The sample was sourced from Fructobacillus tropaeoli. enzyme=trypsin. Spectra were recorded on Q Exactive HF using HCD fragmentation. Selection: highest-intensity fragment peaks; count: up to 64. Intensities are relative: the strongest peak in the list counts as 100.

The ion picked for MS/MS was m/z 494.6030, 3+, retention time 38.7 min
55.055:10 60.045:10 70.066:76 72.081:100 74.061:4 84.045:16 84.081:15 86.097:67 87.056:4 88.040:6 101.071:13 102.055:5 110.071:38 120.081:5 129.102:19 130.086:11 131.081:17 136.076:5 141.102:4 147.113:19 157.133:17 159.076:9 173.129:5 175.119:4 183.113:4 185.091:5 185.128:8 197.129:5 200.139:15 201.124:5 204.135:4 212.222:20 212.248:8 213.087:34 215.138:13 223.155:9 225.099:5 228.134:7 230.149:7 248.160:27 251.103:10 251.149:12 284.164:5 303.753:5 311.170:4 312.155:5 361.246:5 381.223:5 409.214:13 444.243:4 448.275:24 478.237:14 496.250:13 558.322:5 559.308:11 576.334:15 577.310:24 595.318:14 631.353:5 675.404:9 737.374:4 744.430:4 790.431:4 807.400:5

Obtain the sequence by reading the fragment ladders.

The precursor ion at m/z 494.6030 carries charge 3+, so its neutral mass is 1480.787 Da.

y series from the C-terminal end, starting value H2O + H+ (19.018):
y1 147.113: +128.095 = K
y2 248.160: +101.047 = T
y3 361.246: +113.086 = L/I
y4 448.275: +87.029 = S
y5 576.334: +128.059 = Q
y6 675.404: +99.070 = V
y7 790.431: +115.027 = D
Delta mass, final y ion to intact peptide (MH+): 691.36 = residues left unassigned

b ions read from the N-terminal end; the starting point is a proton (1.007):
b2 159.076: +158.069 = a gap that may be A + S, or G + T (this step gives no order)
b4 409.214: +250.138 = a gap that may be H + L/I (this step gives no order)
b5 496.250: +87.036 = S
b6 595.318: +99.068 = V
b8 807.400: +212.082 = a gap that may be D + P (this step gives no order)

b 595.318 plus y 790.431 differs from the neutral mass plus two protons by 97.05 = P

Together the steps give [158.069][250.138]SVPDVQSLTK, with each open stretch written as its mass. Leu and Ile weigh the same, so both are written L.

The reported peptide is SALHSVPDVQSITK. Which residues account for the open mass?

The gap of 158.069 is SA, calculated 158.069.
The gap of 250.138 is LH, calculated 250.143.
The whole peptide comes to 1480.789 Da, against 1480.787 measured.

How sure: confident
Assignments: imm(V) = 72.081 | imm(P) = 70.066 | imm(L/I) = 86.097 | imm(H) = 110.071 | internal PD = 213.087 | y2+ = 248.160 | y4+ = 448.275 | b6-H2O+ = 577.310 | y1+ = 147.113 | y1-H2O+ = 129.102 | internal AL-CO = 157.133 | a2+ = 131.081 | imm(Q-NH3) = 84.045 | internal VQ-CO = 200.139 | y5+ = 576.334 | imm(K-NH3) = 84.081 | b6+ = 595.318 | b5-H2O+ = 478.237 | internal IT = 215.138 | b5+ = 496.250 | imm(Q) = 101.071 | b4+ = 409.214 | internal LH = 251.149 | y5-NH3+ = 559.308 | y1-NH3+ = 130.086 | a1+ = 60.045 | internal LH-CO = 223.155 | b2+ = 159.076 | y6+ = 675.404 | internal AL = 185.128 | y2-H2O+ = 230.149 | internal VQ = 228.134 | imm(D) = 88.040 | a4+ = 381.223 | y3+ = 361.246 | internal SI = 201.124 | internal SI-CO = 173.129 | internal HS = 225.099 | internal VP = 197.129 | internal VPD = 312.155 | y5-H2O+ = 558.322 | internal PD-CO = 185.091 | b8+ = 807.400 | internal SI-H2O = 183.113 | y1++ = 74.061 | y7+ = 790.431 | y8++ = 444.243